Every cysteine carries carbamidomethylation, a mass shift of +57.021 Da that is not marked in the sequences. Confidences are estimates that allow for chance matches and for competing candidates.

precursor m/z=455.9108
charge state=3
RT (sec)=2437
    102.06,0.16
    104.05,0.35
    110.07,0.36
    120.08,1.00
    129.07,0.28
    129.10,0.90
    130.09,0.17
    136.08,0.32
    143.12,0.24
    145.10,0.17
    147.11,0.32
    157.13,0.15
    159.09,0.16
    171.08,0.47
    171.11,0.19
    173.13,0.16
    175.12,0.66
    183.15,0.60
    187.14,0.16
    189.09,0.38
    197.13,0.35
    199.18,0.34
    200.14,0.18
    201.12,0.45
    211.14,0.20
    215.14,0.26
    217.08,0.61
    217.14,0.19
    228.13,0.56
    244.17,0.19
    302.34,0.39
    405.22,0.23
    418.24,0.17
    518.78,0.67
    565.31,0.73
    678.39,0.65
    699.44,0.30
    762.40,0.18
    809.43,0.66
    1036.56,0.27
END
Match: TDIGGIMLFKDR [0.99]
PTMs: none
Formula: C60H100N16O18S
Theoretical neutral mass: 1364.7122 Da
Precursor mass error: -1.2 ppm
From protein: ATP-dependent carboxylate-amine ligase/ ATP-grasp domain protein (QR46_2920, A0A132NSM3)
Species: Giardia duodenalis
Precursor neutral mass: 1364.711 Da
Order not fixed by the main ion series: T1-D2, G4-I6, K10-D11
Fragment ions: 175.12 [y1 +R]; 418.24 [y3 +KD]; 565.31 [y4 +F]; 678.39 [y5 +L]; 809.43 [y6 +M]; 405.22 [y6(2+)]; 1036.56 [y9 +GGI]; 518.78 [y9(2+)]; 217.08 [b2 +TD]; 189.09 [a2]; 143.12 [int. IG-CO]; 171.11 [int. IG]; 228.13 [int. IGG]; 104.05 [immonium M]; 120.08 [immonium F]

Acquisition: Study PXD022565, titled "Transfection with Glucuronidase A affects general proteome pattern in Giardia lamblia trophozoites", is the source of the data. Origin (species): Giardia duodenalis assemblage B. Experimental condition: strain: WBC6; material: trophozoites; genotype: wild type (untransfected); medium: modified TYI-S-33. Peptides were generated by digestion with trypsin. Mass spectrometer Q Exactive HF, fragmentation HCD.